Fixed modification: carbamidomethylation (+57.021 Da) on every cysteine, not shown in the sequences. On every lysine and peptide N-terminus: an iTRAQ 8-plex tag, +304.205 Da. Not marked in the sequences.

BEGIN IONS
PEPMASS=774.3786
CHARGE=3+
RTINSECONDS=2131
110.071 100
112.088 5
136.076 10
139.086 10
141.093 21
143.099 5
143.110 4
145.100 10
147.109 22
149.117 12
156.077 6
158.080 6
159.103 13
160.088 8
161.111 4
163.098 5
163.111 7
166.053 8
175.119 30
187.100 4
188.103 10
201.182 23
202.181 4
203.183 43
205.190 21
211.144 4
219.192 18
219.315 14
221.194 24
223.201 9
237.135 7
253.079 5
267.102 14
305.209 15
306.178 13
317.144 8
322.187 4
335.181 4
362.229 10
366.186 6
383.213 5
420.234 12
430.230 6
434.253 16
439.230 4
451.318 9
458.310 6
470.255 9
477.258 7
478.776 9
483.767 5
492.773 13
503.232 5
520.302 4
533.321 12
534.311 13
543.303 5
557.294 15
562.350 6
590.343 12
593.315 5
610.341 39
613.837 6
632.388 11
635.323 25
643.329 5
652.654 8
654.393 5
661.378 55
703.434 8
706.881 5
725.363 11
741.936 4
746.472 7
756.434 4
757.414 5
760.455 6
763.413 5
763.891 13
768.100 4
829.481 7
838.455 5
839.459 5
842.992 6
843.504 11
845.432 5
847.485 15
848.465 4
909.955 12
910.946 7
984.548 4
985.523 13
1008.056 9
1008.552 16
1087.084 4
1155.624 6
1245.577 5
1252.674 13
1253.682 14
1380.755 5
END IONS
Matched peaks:
- y1 +M[Oxidation], 166.053
- y2 +T, 267.102
- y4 +HV, 503.232
- b1 +E, 434.253
- b2 +V, 533.321
- b3 +V, 632.388
- b4 +A, 703.434
- b5 +G, 760.455
- b6 +S, 847.485
- b7 +H, 984.548
- b7 2+, 492.773
- b8 2+ +E, 557.294
- b9 2+ +L, 613.837
- b12 2+ +GQD, 763.891
- b13 2+ +Y, 845.432
- b14 2+ +E, 909.955
- y4-CH4SO, 439.230
- b6-H2O, 829.481
- b7-H2O 2+, 483.767
- immonium H, 110.071
- immonium Y, 136.076
Best candidate: EVVAGSHELGQDYEHVTM[Oxidation], 0.90
Modifications: oxidation on M18 | Monoisotopic mass: 2320.0948 Da | Precursor mass error: +8.2 ppm | Share of listed intensity explained: 26% | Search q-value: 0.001 | Protein match: Spectrin beta chain (C7M84_024728, A0A423U089) | Protein positions: 1717-1734 | Precursor neutral mass: 2320.114 Da | Order taken from the database: G10-D12, H15-V16

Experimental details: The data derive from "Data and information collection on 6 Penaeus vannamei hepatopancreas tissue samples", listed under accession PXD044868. Organism of origin: Penaeus vannamei. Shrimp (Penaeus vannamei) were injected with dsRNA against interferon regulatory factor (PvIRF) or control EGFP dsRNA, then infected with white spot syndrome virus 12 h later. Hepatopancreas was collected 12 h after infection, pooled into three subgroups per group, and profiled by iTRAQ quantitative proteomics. Sample conditions: material: hepatopancreas; treatment: white spot syndrome virus infection; time: 12 h post infection. Peptides were generated by digestion with trypsin. The instrument in this experiment was Q Exactive HF.